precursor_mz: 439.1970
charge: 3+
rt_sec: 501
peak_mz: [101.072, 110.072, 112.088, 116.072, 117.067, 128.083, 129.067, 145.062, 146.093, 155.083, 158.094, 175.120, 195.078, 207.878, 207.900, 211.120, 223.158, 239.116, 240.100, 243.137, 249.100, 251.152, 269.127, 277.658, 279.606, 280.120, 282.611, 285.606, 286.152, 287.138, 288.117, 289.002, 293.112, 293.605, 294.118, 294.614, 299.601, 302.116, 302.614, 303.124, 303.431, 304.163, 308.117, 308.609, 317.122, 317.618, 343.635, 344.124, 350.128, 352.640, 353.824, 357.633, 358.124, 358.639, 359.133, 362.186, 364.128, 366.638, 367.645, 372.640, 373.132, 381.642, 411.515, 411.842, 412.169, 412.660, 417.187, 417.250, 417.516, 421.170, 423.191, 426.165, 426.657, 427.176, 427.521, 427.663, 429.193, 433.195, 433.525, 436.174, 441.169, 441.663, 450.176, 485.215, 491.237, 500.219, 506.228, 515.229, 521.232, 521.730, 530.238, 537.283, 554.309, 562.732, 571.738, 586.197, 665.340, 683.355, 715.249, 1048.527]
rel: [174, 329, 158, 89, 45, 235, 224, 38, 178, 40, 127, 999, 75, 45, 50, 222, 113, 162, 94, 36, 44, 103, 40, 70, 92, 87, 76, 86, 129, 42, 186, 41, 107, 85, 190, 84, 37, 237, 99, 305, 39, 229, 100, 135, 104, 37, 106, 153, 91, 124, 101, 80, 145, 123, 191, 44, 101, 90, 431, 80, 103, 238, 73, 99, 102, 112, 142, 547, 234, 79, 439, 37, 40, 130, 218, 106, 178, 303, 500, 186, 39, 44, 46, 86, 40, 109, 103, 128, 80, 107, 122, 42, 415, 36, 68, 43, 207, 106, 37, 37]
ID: QQPGPSEHIER, carrying a potassium ion in place of a proton (+37.956 Da) at an undetermined site
Est. probability: 90%
Not ruled out: none
Protein's organism: Homo sapiens
Ions assigned: a1+ 101.072, imm H 110.072, imm R-NH3 112.088, y1-NH3+ 158.094, y1+ 175.120, b2-H2O+ 239.116, b2-NH3+ 240.100, y4++ 277.658, y2-H2O+ 286.152, y2-NH3+ 287.138, y2+ 304.163, y5-NH3++ 352.640, y3+ 417.250, parent-H2O+++ 433.195, parent-NH3+++ 433.525, b8-H2O++ 441.169, b8-NH3++ 441.663, b8++ 450.176, y9-H2O++ 521.232, y9-NH3++ 521.730, y9++ 530.238, y4-NH3+ 537.283, y4+ 554.309, b10-NH3++ 562.732

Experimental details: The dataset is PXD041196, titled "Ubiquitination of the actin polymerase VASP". Source species: Homo sapiens. Digestion enzyme: trypsin. Instrument and fragmentation method: Q Exactive HF, HCD.